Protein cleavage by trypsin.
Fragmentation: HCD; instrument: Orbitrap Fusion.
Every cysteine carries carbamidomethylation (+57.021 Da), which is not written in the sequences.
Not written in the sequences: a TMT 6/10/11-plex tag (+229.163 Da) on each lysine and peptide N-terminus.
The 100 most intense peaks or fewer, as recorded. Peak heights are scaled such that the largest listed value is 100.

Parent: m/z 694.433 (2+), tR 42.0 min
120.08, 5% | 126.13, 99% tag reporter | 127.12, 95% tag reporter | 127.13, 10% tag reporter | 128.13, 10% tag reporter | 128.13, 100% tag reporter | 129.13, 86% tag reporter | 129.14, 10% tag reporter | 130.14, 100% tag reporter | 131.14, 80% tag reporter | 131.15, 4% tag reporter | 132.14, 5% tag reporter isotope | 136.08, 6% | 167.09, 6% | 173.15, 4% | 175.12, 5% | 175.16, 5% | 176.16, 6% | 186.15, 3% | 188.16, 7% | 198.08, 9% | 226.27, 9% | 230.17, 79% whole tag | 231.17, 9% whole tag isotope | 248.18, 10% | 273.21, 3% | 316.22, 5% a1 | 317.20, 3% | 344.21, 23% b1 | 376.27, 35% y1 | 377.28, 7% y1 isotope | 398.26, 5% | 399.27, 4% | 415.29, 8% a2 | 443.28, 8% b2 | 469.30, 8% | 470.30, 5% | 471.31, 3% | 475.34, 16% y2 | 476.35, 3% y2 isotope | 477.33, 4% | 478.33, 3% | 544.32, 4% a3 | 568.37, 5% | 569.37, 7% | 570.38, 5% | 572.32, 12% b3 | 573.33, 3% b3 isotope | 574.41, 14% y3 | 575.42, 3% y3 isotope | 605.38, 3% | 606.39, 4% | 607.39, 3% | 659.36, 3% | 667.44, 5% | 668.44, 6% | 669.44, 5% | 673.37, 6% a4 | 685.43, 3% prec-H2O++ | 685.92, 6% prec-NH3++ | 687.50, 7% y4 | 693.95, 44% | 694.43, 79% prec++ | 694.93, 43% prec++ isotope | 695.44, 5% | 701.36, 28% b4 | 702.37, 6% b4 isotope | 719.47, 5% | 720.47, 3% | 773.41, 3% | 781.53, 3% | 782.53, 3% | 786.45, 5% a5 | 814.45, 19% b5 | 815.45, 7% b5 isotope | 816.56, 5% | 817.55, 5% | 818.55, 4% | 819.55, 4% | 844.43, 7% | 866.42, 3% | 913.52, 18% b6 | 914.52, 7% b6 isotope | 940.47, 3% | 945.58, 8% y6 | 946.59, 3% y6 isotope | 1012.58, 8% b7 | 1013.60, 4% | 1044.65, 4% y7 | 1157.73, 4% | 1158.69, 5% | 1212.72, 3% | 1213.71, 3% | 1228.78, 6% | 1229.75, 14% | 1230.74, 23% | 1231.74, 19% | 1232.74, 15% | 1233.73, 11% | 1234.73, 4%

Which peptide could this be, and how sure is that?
{"NVEEIVVK": "very high, 99%"}

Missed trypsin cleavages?
No missed cleavages.

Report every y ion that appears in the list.
y1, y2, y3, y4, y6 and y7.